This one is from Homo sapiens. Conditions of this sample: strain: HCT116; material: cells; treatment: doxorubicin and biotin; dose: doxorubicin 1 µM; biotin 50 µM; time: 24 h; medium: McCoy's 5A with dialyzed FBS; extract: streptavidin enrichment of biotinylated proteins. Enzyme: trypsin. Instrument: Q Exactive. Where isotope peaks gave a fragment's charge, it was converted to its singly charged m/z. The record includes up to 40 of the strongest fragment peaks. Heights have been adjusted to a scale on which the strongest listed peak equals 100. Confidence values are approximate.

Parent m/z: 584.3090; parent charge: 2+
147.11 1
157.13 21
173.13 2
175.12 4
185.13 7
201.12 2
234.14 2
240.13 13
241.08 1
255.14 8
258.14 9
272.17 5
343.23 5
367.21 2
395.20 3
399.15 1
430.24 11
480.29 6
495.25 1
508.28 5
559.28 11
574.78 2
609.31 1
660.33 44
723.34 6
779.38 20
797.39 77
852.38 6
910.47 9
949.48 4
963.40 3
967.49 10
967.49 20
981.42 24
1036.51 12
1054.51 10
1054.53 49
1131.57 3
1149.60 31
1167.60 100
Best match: ISGLHTESAPR
How sure: 0.99
Next best: n/a
Molecular formula: C49H82N16O17; Calculated mass: 1166.6044 Da; Explained intensity: 75%; Backbone bonds with an ion: 9 of 10; Measured neutral mass: 1166.603 Da; Peptide ends: one end was not made by the enzyme; Residues the ladder does not order: S8-A9
Matched peaks: 175.12 y1; 272.17 y2; 430.24 y4; 559.28 y5; 660.33 y6; 797.39 y7; 910.47 y8; 967.49 y9; 1054.53 y10; 201.12 b2; 258.14 b3; 508.28 b5; 255.14 y2-NH3; 779.38 y7-H2O; 949.48 y9-H2O; 1036.51 y10-H2O; 240.13 b3-H2O; 173.13 a2; 480.29 a5; 1167.60 prec; 395.20 int SGLH